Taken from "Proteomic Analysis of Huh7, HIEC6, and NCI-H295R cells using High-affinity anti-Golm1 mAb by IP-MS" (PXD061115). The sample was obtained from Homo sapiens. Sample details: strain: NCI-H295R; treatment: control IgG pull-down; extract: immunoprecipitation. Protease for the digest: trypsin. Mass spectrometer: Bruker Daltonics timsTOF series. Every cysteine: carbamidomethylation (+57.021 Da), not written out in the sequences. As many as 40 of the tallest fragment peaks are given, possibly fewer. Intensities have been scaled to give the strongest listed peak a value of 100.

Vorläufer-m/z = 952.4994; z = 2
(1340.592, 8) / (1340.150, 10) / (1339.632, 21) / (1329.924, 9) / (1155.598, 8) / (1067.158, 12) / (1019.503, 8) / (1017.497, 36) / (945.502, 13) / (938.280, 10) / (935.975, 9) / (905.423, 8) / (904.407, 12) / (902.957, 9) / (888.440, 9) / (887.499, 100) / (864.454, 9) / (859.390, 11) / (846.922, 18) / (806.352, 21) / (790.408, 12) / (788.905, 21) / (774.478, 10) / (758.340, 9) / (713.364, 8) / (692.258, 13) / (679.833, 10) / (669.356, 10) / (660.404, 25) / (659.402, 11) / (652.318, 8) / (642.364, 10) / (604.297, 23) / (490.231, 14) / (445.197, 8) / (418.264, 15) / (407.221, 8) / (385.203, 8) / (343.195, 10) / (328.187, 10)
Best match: VLDFEH(ox)FLPMLQTVAK (prob. 70%); or none of these (prob. 30%)
Precursor neutral mass: 1902.984 Da
Ion assignments: {"328.187": "b3", "343.195": "internal-LQT", "418.264": "y4", "604.297": "b5", "642.364": "y6-NH3", "659.402": "y6", "679.833": "b11++", "788.905": "y13++", "887.499": "y8", "902.957": "y15++", "904.407": "b7", "1017.497": "b8"}